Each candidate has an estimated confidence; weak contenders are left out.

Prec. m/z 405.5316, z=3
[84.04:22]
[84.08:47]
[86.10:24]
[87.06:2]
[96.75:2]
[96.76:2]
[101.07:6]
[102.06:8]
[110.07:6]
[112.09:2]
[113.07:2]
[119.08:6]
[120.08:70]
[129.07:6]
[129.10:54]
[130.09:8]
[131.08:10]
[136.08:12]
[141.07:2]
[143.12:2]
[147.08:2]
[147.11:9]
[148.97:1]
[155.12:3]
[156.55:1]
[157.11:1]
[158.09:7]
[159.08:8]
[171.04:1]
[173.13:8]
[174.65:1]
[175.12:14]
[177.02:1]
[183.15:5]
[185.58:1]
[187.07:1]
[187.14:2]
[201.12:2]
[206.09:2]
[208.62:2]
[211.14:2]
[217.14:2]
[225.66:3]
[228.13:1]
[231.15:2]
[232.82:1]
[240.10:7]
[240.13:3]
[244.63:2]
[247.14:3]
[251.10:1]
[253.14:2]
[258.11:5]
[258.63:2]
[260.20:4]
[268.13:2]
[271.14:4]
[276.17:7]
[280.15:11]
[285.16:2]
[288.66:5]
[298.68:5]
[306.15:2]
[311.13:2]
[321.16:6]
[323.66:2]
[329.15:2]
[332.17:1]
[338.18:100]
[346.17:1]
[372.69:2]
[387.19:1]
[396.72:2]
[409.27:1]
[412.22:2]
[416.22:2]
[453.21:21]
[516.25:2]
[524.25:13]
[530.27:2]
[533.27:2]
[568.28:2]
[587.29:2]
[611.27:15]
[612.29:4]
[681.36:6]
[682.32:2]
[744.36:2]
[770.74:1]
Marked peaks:
  84.04 imm. E-18
  84.08 imm. K-17
  101.07 imm. Q
  102.06 imm. E
  112.09 imm. R-17
  120.08 imm. F
  131.08 internal AS-28
  136.08 imm. Y
  141.07 internal AS-18
  157.11 y1-18
  158.09 y1-17
  159.08 internal AS
  175.12 y1
  187.07 internal AD
  240.10 internal EQ-18
  258.11 internal EQ
  258.63 b4-17^2
  276.17 b2
  306.15 y5^2
  311.13 internal EQA-18
  321.16 y2-17
  329.15 internal EQA
  338.18 y2
  346.17 b6^2
  372.69 b7-18^2
  387.19 b3-18
  453.21 y3
  516.25 b4-17
  524.25 y4
  533.27 b4
  587.29 b5-17
  611.27 y5
  682.32 y6
  744.36 b7-18
Proposed sequence: FKEQASADYR
Confidence: 99%
PTMs: none
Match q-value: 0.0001
Measured neutral mass: 1213.573 Da
Order not fixed by the main ion series: F1-K2, E3-Q4

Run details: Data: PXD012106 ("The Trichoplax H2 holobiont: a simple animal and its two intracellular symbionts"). Origin (species): Trichoplax sp. H2. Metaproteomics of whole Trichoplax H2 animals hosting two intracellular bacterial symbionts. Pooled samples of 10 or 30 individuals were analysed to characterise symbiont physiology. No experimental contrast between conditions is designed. Experimental condition: material: whole animals. The proteins were cleaved with trypsin. Fragmentation by HCD; spectra measured on Q Exactive.